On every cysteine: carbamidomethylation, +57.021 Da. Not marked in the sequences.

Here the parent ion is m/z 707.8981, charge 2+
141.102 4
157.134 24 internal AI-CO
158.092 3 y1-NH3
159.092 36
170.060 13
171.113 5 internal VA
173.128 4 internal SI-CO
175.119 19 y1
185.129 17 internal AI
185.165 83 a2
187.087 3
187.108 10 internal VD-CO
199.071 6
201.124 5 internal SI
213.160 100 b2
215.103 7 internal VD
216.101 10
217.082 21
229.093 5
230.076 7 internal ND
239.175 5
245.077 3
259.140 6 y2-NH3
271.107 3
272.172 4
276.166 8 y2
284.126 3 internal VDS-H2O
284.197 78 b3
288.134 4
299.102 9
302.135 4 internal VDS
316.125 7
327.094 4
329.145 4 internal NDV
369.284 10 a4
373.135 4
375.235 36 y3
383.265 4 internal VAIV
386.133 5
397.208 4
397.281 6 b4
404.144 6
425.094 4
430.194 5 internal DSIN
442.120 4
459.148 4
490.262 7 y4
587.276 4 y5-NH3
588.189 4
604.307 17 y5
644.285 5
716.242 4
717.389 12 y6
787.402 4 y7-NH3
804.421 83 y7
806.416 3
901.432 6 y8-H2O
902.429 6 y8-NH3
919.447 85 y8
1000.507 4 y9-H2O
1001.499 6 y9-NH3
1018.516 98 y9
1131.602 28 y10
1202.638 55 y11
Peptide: LVAIVDSINDVTR
Confidence in the match: 0.99
Chemical formula: C61H107N17O21 | Error: -0.8 ppm | Explained intensity: 82% | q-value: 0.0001 | Protein match: Phenylalanine--tRNA ligase alpha subunit (MMYC01_207074, A0A175VVS0) | Residues: 128-140 | Observed mass: 1413.782 Da | Order not shown by the fragments: L1-V2

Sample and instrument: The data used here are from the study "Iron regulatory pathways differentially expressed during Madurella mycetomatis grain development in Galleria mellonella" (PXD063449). Species sampled: Madurella mycetomatis. Sample details: strain: MM55; material: mycelia; treatment: iron limitation; time: 7 days; medium: iron-deplete yeast nitrogen base with glucose and glutamine, pH 6.5; extract: SDS lysate, FASP tryptic digest. The proteins were cleaved with trypsin. How were the spectra acquired? On Q Exactive, using HCD.